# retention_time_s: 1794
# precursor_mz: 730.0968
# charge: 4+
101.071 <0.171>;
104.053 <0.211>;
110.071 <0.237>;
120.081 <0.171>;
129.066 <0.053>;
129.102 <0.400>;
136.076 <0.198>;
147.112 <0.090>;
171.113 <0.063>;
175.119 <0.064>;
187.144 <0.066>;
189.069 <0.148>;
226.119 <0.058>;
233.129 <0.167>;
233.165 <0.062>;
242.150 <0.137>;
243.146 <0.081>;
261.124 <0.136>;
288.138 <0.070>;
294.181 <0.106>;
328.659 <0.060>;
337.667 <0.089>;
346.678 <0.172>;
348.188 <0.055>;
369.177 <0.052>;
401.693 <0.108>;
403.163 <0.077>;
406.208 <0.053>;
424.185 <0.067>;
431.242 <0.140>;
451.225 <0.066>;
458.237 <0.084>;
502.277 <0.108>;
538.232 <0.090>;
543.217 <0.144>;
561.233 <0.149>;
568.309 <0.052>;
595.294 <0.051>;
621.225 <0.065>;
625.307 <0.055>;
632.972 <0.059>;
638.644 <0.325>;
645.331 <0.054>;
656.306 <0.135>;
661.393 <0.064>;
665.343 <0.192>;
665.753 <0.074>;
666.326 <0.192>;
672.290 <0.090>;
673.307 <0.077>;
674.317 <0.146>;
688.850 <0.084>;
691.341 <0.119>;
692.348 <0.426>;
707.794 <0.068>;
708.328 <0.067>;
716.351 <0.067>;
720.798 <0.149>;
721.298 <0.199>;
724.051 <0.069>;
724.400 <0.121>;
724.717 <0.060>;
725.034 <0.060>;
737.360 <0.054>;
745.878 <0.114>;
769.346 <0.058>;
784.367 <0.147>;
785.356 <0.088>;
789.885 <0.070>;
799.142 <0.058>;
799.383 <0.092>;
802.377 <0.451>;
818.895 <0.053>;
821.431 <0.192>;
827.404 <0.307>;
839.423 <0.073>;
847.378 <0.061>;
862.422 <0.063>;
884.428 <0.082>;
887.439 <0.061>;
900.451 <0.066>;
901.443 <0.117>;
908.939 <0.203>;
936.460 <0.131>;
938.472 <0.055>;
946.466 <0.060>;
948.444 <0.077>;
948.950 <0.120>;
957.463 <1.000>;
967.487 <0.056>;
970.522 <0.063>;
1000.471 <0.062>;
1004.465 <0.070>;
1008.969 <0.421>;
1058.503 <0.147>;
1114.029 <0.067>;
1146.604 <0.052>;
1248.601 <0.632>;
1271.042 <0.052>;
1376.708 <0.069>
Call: MGVDGTLQVCPYYNKPSQDGVYAHFK (almost certain, 99%)
Elemental formula: C131H193N33O39S2
Calculated monoisotopic mass: 2916.3575 Da
Explained intensity: 68%
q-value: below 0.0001
From protein: 4-hydroxy-tetrahydrodipicolinate synthase (dapA, B2UMF2)
Species: Akkermansia muciniphila
Observed mass: 2916.358 Da
Residues whose order the peaks leave open: M1-G2, G5-T6, P16-Q18, G20-V21
Fragment assignments:
957.463 y16++
1248.601 y11
802.377 b8
1008.969 y17++
129.102 y1-H2O
638.644 y16+++
827.404 y14++
110.071 Imm-H
104.053 Imm-M
908.939 y15++
136.076 Imm-Y
821.431 y7
666.326 internal PYYNK
665.343 y5
120.081 Imm-F
101.071 Imm-Q
233.129 internal PY-CO
561.233 b6
189.069 b2
784.367 b8-H2O
1058.503 y18++
674.317 b7
543.217 b6-H2O
431.242 y3
242.150 internal LQ
261.124 internal PY
656.306 b7-H2O
936.460 y8
948.950 y16-NH3++
901.443 b9
745.878 y13++
502.277 y4
294.181 y2
538.232 internal PYYN
147.112 y1
785.356 b8-NH3
688.850 y12++
884.428 b9-NH3
243.146 internal NK
403.163 b4
1004.465 b10
288.138 b3
1376.708 y12
424.185 internal PYY
1114.029 y19-NH3++
737.360 y13-NH3++
818.895 y14-NH3++
406.208 internal YNK

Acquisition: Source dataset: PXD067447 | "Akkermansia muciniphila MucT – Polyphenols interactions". The sample under study is from Akkermansia muciniphila ATCC BAA-835. Protein digestion was performed with trypsin. Instrument = Orbitrap Exploris 480; fragmentation = HCD.